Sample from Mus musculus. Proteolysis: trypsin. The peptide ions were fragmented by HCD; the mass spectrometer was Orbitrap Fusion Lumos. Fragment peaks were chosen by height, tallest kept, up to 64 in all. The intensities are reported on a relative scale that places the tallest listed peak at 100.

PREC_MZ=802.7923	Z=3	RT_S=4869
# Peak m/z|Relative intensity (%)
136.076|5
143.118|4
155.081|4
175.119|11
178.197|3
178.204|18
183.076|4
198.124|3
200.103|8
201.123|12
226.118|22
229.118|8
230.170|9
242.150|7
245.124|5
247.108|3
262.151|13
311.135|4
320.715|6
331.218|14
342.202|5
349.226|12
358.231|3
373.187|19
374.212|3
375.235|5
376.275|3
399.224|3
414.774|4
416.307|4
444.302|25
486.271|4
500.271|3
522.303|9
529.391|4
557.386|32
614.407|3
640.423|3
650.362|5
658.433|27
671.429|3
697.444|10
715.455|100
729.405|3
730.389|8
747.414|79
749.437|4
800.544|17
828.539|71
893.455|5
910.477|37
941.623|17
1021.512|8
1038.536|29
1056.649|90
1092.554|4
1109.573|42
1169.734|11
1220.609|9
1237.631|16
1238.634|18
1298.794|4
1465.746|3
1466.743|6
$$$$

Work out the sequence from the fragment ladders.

From precursor m/z 802.7923 and charge 3+, the neutral mass comes to 2405.355 Da.

y ions read from the C-terminal end; the starting point is water plus a proton (19.018):
y1 175.119: +156.101 = R
y2 262.151: +87.032 = S
y3 375.235: +113.084 = L/I
y4 522.303: +147.068 = F
y5 650.362: +128.059 = Q
y6 747.414: +97.052 = P
y7 910.477: +163.063 = Y
y8 1038.536: +128.059 = Q
y9 1109.573: +71.037 = A
y10 1237.631: +128.058 = Q
y12 1465.746: +228.115 = a gap, perhaps D + L/I, or E + V
Gap between the last y ion and the whole peptide (MH+): 940.62 = unidentified residues

Here is the b series, read from the N-terminus and starting from a proton (1.007):
b1 331.218: +330.211 = T with the terminal +229.16
b2 444.302: +113.084 = L/I
b3 557.386: +113.084 = L/I
b4 658.433: +101.047 = T
b5 715.455: +57.022 = G
b6 828.539: +113.084 = L/I
b7 941.623: +113.084 = L/I
b8 1056.649: +115.026 = D
b9 1169.734: +113.085 = L/I

The assignment is [TMT6plex]-TLLTGLLDLQAQYPQFISR, and calculation gives its mass as 2405.352 Da. These steps cannot tell L from I.

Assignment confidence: high
Explained peaks: 136.076 is imm(Y); 175.119 is y1; 198.124 is int. PQ-CO; 200.103 is int. QA; 201.123 is int. IS; 226.118 is int. PQ; 229.118 is int. LD; 230.170 is whole tag; 242.150 is int. LQ; 245.124 is y2-NH3; 262.151 is y2; 331.218 is b1; 342.202 is int. LLD; 373.187 is int. PQF; 374.212 is y6^2; 375.235 is y3; 399.224 is int. GLLD; 416.307 is a2; 444.302 is b2; 486.271 is int. PQFI; 522.303 is y4; 529.391 is a3; 557.386 is b3; 640.423 is b4-H2O; 650.362 is y5; 658.433 is b4; 697.444 is b5-H2O; 715.455 is b5; 729.405 is y6-H2O; 730.389 is y6-NH3; 747.414 is y6; 800.544 is a6; 828.539 is b6; 893.455 is y7-NH3; 910.477 is y7; 941.623 is b7; 1021.512 is y8-NH3; 1038.536 is y8; 1056.649 is b8; 1092.554 is y9-NH3; 1109.573 is y9; 1169.734 is b9; 1220.609 is y10-NH3; 1237.631 is y10; 1238.634 is y10 iso1; 1465.746 is y12